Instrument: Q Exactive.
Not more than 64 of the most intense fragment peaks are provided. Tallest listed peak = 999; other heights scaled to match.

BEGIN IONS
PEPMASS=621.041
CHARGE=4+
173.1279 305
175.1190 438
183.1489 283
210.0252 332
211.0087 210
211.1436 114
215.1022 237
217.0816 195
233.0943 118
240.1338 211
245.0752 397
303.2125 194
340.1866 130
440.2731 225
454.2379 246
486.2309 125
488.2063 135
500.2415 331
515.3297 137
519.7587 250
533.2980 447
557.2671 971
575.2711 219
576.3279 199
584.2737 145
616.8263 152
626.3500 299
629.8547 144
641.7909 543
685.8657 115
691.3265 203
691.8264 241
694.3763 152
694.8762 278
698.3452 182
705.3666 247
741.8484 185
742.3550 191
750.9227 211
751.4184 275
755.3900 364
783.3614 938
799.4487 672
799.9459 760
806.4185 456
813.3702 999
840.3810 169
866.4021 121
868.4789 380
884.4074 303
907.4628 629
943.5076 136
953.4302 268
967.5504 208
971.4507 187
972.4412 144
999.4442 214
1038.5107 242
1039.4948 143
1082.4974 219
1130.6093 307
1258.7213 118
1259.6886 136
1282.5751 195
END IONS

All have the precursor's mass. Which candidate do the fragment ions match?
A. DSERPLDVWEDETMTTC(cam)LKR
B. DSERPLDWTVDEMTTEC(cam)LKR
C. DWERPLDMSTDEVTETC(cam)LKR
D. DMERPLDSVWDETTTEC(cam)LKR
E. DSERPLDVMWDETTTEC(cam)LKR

B, sequence DSERPLDWTVDEMTTEC(cam)LKR.

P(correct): 99%
Peak assignments:
mz,ion
175.1190,y1
303.2125,y2
454.2379,y7 2+
488.2063,b4
519.7587,y8 2+
575.2711,y9-H2O 2+
576.3279,y4
584.2737,y9 2+
641.7909,y10 2+
691.3265,y11 2+
691.8264,y11 2+ iso1
698.3452,b6
705.3666,y5
741.8484,y12 2+
742.3550,y12 2+ iso1
806.4185,y6
813.3702,b7
907.4628,y7
971.4507,a8
972.4412,a8 iso1
999.4442,b8
1038.5107,y8
1082.4974,b9-H2O
1282.5751,y10